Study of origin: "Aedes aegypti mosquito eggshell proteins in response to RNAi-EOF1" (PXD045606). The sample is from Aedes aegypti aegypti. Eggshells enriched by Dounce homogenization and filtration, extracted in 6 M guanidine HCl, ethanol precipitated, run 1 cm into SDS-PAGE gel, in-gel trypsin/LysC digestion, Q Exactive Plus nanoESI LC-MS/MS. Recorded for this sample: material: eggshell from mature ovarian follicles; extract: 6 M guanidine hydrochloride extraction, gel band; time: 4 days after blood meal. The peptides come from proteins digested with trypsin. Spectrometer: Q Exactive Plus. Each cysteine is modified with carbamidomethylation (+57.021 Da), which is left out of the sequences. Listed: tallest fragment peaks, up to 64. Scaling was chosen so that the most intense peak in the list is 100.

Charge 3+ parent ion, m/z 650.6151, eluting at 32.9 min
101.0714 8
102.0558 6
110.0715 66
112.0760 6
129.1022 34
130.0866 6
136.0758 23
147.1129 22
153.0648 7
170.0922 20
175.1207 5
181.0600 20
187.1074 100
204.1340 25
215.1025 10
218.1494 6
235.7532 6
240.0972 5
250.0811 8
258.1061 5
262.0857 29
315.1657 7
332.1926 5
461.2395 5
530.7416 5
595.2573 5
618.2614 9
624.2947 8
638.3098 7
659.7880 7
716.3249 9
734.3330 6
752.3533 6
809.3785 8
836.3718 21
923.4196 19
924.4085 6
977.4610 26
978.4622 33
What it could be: {"NM[Oxidation]QEIEEHNANYEQGK": "99%"}
Chemical formula: C79H120N24O32S | Calculated monoisotopic mass: 1948.8221 Da | Backbone bonds with an ion: 12 of 15 | Neutral mass: 1948.823 Da | Stretches of unproven order: N1-M2, Q3-E4, A10-N11
Assigned peaks: 147.1129: y1 | 204.1340: y2 | 332.1926: y3 | 461.2395: y4 | 624.2947: y5 | 809.3785: y7 | 923.4196: y8 | 530.7416: y9++ | 595.2573: y10++ | 659.7880: y11++ | 716.3249: y12++ | 262.0857: b2 | 129.1022: y1-H2O | 130.0866: y1-NH3 | 187.1074: y2-NH3 | 315.1657: y3-NH3 | 836.3718: y14-NH3++ | 240.0972: internal-QE-H2O | 258.1061: internal-QE | 101.0714: imm Q | 102.0558: imm E | 110.0715: imm H | 136.0758: imm Y